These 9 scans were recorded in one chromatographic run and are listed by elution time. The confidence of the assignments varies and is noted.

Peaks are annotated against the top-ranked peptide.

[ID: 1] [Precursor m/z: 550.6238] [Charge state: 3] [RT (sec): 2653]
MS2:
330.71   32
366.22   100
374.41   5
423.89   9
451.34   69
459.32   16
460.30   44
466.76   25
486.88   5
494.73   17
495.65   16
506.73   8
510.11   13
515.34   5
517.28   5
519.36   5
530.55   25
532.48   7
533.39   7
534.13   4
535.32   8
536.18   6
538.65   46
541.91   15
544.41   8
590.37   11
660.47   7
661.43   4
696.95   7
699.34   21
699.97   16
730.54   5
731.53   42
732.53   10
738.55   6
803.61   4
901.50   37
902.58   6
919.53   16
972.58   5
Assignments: no assignments
Peptide: no confident match

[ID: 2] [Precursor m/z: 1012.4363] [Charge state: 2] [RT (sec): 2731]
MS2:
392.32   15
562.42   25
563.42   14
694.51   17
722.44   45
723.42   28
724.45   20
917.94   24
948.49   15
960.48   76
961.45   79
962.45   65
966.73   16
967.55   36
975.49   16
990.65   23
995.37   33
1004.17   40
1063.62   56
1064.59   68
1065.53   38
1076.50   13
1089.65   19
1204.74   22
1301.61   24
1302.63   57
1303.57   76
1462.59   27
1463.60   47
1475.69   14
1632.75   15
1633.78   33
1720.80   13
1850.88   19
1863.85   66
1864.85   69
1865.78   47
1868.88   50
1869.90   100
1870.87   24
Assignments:
960.48	y7
1301.61	y10
392.32	b1
562.42	b3
722.44	b4
948.49	b6
1063.62	b7
1633.78	b11
1720.80	b12
694.51	a4
Peptide: (+304.21)-SGLC(+57.02)PEDC(+57.02)SYC(+57.02)SQR at M+1 (good, 95%)

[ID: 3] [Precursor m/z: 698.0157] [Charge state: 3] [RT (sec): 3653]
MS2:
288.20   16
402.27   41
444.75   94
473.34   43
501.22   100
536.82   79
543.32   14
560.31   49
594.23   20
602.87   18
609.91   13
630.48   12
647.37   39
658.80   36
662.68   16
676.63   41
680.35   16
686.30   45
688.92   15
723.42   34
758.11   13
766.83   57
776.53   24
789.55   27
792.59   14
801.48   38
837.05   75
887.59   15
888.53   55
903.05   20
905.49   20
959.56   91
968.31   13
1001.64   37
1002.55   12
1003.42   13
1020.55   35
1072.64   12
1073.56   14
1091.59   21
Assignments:
888.53	y7
444.75	y7++
680.35	y12++
1073.56	b8
602.87	b9++
959.56	b15++
Peptide: (+304.21)-EEVAVLAGMNSDYYAR (tentative, 40%); else (+304.21)-DAIGPDTELM(+15.99)VEMHGR at M+1 (speculative, 10%); else (+304.21)-DAIGPDTELMVEM(+15.99)HGR at M+1 (speculative, 10%)

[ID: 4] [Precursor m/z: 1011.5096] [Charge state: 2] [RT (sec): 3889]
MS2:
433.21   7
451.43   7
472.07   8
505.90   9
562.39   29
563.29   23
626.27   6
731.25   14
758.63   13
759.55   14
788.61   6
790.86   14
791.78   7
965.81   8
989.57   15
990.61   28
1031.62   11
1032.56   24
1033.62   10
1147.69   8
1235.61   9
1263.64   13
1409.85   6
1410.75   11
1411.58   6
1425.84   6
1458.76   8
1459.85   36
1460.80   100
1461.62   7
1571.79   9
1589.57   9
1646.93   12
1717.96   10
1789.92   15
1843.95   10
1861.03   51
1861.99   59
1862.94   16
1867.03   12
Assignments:
451.43	y1
758.63	y3
1031.62	y5
1459.85	y9
433.21	b2
562.39	b3
788.61	b5
990.61	b7
1263.64	b9
1410.75	b10
1571.79	y10-NH3
1411.58	b10 13C
Peptide: (+304.21)-AGEPQ(+0.98)SDC(+57.02)LFC(+57.02)K(+304.21) at M+1 (speculative, 30%); else (+304.21)-AGEPQSDC(+57.02)LFC(+57.02)K(+304.21) at M+2 (speculative, 30%)

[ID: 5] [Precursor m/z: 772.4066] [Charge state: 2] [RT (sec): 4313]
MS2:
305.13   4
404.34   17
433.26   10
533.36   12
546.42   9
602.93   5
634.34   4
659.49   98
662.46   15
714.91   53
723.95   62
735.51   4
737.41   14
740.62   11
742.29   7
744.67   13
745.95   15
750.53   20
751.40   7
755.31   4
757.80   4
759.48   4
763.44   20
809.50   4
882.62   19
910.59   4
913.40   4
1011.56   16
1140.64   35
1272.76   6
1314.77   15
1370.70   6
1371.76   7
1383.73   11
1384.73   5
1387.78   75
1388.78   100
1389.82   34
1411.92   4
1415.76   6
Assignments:
735.51	y7
882.62	y8
1140.64	y10
404.34	b1
662.46	b3
809.50	b4
910.59	b5
1272.76	b9
714.91	b10++
1411.92	b10-NH3
533.36	y5 or b2
1011.56	y9 or b6
763.44	precursor-H2O++
Peptide: (+304.21)-VEEFTTGGFRP (firm, 99%)

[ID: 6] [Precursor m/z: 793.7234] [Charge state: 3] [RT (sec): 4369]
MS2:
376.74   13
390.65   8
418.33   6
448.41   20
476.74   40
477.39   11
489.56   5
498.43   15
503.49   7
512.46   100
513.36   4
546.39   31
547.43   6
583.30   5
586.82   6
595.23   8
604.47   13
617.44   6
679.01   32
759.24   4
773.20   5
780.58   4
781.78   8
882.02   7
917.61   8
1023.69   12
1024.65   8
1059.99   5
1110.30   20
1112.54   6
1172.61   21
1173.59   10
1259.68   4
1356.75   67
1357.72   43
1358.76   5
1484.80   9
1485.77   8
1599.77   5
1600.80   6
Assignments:
617.44	y5
1172.61	y10
586.82	y10++
1259.68	y11
1356.75	y12
679.01	y12++
1484.80	y14
1599.77	y15
917.61	y17++
418.33	b1
546.39	b2
780.58	b4
390.65	b4++
448.41	b5++
476.74	b6++
1023.69	b7
512.46	b7++
604.47	b9++
759.24	b12++
882.02	b14++
547.43	b2 13C
1024.65	b7 13C
1173.59	y10 13C
1357.72	y12 13C
1485.77	y14 13C
1600.80	y15 13C
Peptide: (+304.21)-LQPHDGAPSPD(-18.01)DMDELLSR (tentative, 40%); else (+304.21)-LQPHDGAPSPDD(-18.01)MDELLSR (speculative, 30%); else (+304.21)-LQPHDGAPSPDDMD(-18.01)ELLSR (speculative, 15%)

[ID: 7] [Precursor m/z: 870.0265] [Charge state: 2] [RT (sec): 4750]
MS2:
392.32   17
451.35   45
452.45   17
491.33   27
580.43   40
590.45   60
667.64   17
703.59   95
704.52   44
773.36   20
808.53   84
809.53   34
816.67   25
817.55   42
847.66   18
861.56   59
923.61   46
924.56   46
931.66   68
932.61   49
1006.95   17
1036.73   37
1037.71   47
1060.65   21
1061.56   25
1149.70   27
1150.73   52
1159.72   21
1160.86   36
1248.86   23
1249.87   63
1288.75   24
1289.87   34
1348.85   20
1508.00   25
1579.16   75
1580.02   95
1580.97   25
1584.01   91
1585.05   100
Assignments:
451.35	y1
580.43	y2
808.53	y4
923.61	y5
1036.73	y6
1149.70	y7
1248.86	y8
392.32	b1
491.33	b2
590.45	b3
703.59	b4
816.67	b5
931.66	b6
1060.65	b7
1159.72	b8
1288.75	b9
452.45	y1 13C
704.52	b4 13C
809.53	y4 13C
932.61	b6 13C
Peptide: (+304.21)-SVVLLDEVEK(+304.21) (firm, 99%)

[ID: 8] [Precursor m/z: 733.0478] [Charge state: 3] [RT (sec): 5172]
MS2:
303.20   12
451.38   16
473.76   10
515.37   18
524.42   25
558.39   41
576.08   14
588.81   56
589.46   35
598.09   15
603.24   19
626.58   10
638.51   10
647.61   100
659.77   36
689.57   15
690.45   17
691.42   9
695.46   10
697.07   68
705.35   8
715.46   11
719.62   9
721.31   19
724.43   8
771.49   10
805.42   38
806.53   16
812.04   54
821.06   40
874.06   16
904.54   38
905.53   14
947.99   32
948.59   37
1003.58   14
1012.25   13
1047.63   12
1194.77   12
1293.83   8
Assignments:
303.20	y2
690.45	y5
805.42	y6
904.54	y7
1003.58	y8
576.08	y9++
626.58	y10++
719.62	b4
1047.63	b7
524.42	b7++
1194.77	b8
598.09	b8++
1293.83	b9
647.61	b9++
697.07	b10++
947.99	b14++
1012.25	b15++
588.81	b8-H2O++
638.51	b9-H2O++
691.42	y5 13C
806.53	y6 13C
905.53	y7 13C
Peptide: (+304.21)-EGLDNLTFVVN(+0.98)C(+57.02)NLQR (fair, 75%); else (+304.21)-EGLDNLTFVVNC(+57.02)N(+0.98)LQR (speculative, 20%)

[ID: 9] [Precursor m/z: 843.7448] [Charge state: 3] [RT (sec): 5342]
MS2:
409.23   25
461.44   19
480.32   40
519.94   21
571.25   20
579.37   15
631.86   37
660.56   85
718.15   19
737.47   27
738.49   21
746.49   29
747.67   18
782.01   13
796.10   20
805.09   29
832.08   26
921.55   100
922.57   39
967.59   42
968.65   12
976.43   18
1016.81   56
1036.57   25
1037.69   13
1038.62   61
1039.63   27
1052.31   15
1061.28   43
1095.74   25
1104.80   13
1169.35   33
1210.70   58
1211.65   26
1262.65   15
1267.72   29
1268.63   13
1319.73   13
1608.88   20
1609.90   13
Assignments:
409.23	y3
480.32	y4
579.37	y5
737.47	y7
921.55	y9
461.44	y9++
1036.57	y10
1262.65	y12
631.86	y12++
1319.73	y13
660.56	y13++
718.15	y14++
746.49	y15++
782.01	y16++
967.59	b5
1038.62	b6
519.94	b6++
1210.70	b8
1267.72	b9
1608.88	b12
805.09	b12++
976.43	b16++
1061.28	b18++
1104.80	b19++
796.10	b12-H2O++
1016.81	b17-H2O++
1052.31	b18-H2O++
1169.35	b20-H2O++
1095.74	b7 or b19-H2O++
922.57	y9 13C
968.65	b5 13C
1037.69	y10 13C
1039.63	b6 13C
1211.65	b8 13C
1268.63	b9 13C
1609.90	b12 13C
Peptide: (+304.21)-WFESLAGN(+0.98)GPEDPSGTVASFR (firm, 98%)

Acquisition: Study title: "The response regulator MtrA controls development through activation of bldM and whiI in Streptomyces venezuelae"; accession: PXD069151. Taxonomy: Streptomyces venezuelae. Mycelium from 5-day agar colonies lysed (SDS, French press, boiling), methanol/chloroform precipitated, trypsin digested, TMT16plex (12 channels) labelled, pooled, high-pH reversed-phase fractionated, analysed on Orbitrap Eclipse with RTS. Sample details: strain: NRRL B-65442; material: mycelium from agar colonies; time: 5 days; mixed channels: wild type and mtrA deletion, each on MYM agar and R2YE agar; genome: NZ_CP018074.1. The digesting enzyme was trypsin. Mass spectrometer: Orbitrap Eclipse. Fragmentation method: CID. Fragment masses are of low resolution, good to about 0.5 m/z.